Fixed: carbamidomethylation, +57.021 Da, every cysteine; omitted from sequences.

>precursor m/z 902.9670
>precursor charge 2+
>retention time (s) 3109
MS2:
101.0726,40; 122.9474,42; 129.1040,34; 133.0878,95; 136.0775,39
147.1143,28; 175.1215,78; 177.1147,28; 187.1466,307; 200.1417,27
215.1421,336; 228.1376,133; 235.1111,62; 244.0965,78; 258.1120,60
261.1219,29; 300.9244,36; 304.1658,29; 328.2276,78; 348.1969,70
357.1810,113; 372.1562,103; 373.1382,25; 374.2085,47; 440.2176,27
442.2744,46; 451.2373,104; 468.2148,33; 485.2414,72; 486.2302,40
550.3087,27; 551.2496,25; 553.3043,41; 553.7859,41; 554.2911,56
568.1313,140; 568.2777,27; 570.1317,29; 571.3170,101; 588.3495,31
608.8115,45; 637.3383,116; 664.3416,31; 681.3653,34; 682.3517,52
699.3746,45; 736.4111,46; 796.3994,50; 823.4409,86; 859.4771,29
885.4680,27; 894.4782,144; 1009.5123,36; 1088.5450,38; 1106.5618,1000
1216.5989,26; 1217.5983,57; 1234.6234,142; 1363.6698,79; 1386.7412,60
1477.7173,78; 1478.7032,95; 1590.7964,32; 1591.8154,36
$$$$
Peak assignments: 175.1215 is y1+ +R, 304.1658 is y2+ +E, 451.2373 is y3+ +F, 550.3087 is y4+ +V, 637.3383 is y5+ +S, 736.4111 is y6+ +V, 823.4409 is y7+ +S, 894.4782 is y8+ +A, 1009.5123 is y9+ +D, 1106.5618 is y10+ +P, 553.7859 is y10++, 1234.6234 is y11+ +Q, 1363.6698 is y12+ +E, 1477.7173 is y13+ +N, 1590.7964 is y14+ +L, 215.1421 is b2+ +TI, 328.2276 is b3+ +L, 442.2744 is b4+ +N, 571.3170 is b5+ +E, 699.3746 is b6+ +Q, 1088.5450 is y10-H2O+, 1217.5983 is y11-NH3+, 608.8115 is y11-H2O++, 553.3043 is b5-H2O+, 554.2911 is b5-NH3+, 681.3653 is b6-H2O+, 682.3517 is b6-NH3+, 187.1466 is a2+, 200.1417 is int LN-CO, 228.1376 is int LN, 244.0965 is int NE, 258.1120 is int EQ, 357.1810 is int LNE, 372.1562 is int NEQ, 485.2414 is int LNEQ, 101.0726 is Imm-Q
Candidates:
1) TILNEQPDASVSVFER [secure, 99%]
PTMs: none; Formula: C78H125N21O28; Theoretical neutral mass: 1803.9003 Da; Share of listed intensity explained: 76%; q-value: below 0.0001; Source protein: NADH oxidase (CKN69_08080, A0A7Z8G4T1); Location: 18-33; Organism: Carnobacterium divergens; Observed mass: 1803.919 Da

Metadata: Experimental condition: material: bacterial cells; medium: meat simulation medium; time: exponential growth phase. Digested with trypsin. Mass spectrometer: Q Exactive HF-X. Fragmentation method: HCD.